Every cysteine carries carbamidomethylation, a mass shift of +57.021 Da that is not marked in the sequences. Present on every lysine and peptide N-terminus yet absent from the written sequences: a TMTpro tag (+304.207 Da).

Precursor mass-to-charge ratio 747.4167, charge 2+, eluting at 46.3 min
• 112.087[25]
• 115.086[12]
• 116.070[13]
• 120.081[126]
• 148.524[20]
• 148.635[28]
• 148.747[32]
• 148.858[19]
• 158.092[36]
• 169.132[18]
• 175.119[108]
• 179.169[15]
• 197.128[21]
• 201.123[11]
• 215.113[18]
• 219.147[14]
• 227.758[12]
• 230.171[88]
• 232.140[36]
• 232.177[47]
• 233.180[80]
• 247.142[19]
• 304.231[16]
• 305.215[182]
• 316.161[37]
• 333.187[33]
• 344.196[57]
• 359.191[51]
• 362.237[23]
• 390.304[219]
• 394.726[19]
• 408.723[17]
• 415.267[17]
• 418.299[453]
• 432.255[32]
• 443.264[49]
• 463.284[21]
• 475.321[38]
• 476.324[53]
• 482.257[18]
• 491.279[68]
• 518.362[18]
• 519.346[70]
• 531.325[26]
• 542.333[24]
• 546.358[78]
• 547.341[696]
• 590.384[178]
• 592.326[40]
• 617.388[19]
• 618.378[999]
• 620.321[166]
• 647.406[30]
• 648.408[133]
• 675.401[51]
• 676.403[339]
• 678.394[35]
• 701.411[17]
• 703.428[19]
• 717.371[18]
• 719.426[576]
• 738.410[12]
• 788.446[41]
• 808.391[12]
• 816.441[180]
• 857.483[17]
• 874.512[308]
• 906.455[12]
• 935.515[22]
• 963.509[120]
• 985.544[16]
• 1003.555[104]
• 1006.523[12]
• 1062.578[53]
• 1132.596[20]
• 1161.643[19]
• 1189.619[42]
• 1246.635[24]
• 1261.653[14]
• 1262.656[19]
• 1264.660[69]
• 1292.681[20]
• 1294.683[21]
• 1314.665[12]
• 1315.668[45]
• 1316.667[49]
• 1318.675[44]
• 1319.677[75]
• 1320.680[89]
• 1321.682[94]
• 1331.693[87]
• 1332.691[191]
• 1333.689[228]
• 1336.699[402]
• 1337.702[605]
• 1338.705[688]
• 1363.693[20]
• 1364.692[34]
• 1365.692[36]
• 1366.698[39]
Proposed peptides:
1) GEEPVFVVTGR, probability 99%
Mods: only the fixed ones | Precursor mass error: -1.5 ppm | Intensity explained: 20% | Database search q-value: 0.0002 | Observed mass: 1492.819 Da
Peak identities: 112.09: Imm-R-NH3 | 120.08: Imm-F | 158.09: y1-NH3 | 175.12: y1 | 215.11: y2-NH3 | 232.14: y2 | 305.22: tag ion | 316.16: y3-NH3 | 333.19: y3 | 362.24: b1 | 432.26: y4 | 463.28: a2 | 491.28: b2 | 531.33: y5 | 592.33: a3 | 620.32: b3 | 678.39: y6 | 717.37: b4 | 738.41: precursor-H2O++ | 788.45: a5 | 816.44: b5 | 857.48: y8-NH3 | 874.51: y8 | 935.52: a6 | 963.51: b6 | 985.54: y9-H2O | 1003.56: y9 | 1062.58: b7 | 1132.60: y10 | 1161.64: b8

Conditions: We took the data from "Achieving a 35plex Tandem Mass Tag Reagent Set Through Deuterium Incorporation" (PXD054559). Species sampled: Homo sapiens. Conditions of this sample: material: cells. Digested with trypsin. Fragmentation used: HCD.